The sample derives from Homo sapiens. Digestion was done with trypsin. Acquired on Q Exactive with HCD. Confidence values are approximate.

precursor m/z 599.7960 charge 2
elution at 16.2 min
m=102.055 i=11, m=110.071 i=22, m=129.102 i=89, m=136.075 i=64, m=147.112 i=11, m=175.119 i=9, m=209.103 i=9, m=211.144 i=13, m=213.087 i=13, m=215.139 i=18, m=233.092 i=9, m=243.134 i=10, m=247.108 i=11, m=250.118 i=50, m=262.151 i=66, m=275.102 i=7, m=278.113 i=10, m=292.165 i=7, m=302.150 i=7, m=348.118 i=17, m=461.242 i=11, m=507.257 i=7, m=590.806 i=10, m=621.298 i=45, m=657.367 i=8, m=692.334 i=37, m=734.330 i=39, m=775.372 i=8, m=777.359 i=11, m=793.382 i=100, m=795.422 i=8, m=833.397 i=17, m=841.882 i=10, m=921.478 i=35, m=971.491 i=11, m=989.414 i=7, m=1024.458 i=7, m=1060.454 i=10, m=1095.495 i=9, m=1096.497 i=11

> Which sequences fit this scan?
NYKTAPFDSR (very strong, 99%)

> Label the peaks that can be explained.
| m/z | ion |
|---|---|
| 136.075 | Imm-Y |
| 175.119 | y1 |
| 250.118 | a2 |
| 262.151 | y2 |
| 278.113 | b2 |
| 292.165 | internal YK |
| 302.150 | y5-H2O 2+ |
| 461.242 | y8 2+ |
| 507.257 | b4 |
| 621.298 | y5 |
| 692.334 | y6 |
| 775.372 | y7-H2O |
| 793.382 | y7 |
| 921.478 | y8 |

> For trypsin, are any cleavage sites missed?
After K3; 1 in total.

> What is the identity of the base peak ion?
The ion observed at m/z 793.382 is y7. It represents the last 7 residues (TAPFDSR), charge 1+.